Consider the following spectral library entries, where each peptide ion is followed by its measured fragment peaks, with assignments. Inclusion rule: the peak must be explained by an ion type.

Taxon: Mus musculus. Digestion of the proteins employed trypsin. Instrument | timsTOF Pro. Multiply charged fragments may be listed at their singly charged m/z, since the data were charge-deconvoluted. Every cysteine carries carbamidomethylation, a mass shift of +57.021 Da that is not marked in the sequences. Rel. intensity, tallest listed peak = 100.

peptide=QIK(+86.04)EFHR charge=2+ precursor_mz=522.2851
Masse 312.177 Int. 3 y2; Masse 439.257 Int. 7 b3-NH3; Masse 456.279 Int. 2 b3; Masse 458.258 Int. 3 y6^2; Masse 459.245 Int. 6 y3
Masse 568.296 Int. 3 b4-NH3; Masse 588.288 Int. 14 y4; Masse 732.396 Int. 2 b5; Masse 784.405 Int. 2 y5-H2O; Masse 802.420 Int. 33 y5
Masse 851.441 Int. 1 b6-H2O; Masse 852.426 Int. 2 b6-NH3; Masse 869.442 Int. 1 b6; Masse 915.508 Int. 2 y6; Masse 1043.562 Int. 100 p
Confidence in the match: 90%